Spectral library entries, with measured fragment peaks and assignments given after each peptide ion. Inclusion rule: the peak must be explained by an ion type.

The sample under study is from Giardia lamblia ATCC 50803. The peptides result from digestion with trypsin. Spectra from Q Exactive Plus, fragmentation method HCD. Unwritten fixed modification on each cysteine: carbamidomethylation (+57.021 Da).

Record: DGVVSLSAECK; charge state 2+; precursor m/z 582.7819
84.045 49 imm(E-H2O)
84.081 86 imm(K-NH3)
86.097 281 imm(L/I)
102.056 29 imm(E)
129.102 334 y1-H2O
130.086 40 y1-NH3
133.043 37 imm(C(cam))
147.113 83 y1
157.097 269 internal GV
159.077 29 internal SA
159.112 30 internal VS-CO
173.056 220 b2
173.128 63 internal SL-CO
187.108 70 internal VS
201.123 46 internal SL
244.129 384 a3
272.124 999 b3
289.132 50 y2-H2O
290.116 32 y2-NH3
300.192 63 internal VSL
307.143 375 y2
371.194 60 b4
418.175 64 y3-H2O
436.185 97 y3
507.223 130 y4
576.245 31 y5-H2O
594.255 361 y5
707.338 237 y6
776.361 41 y7-H2O
794.370 797 y7
875.427 32 y8-H2O
893.439 581 y8
Confidence in the match: very high, 99%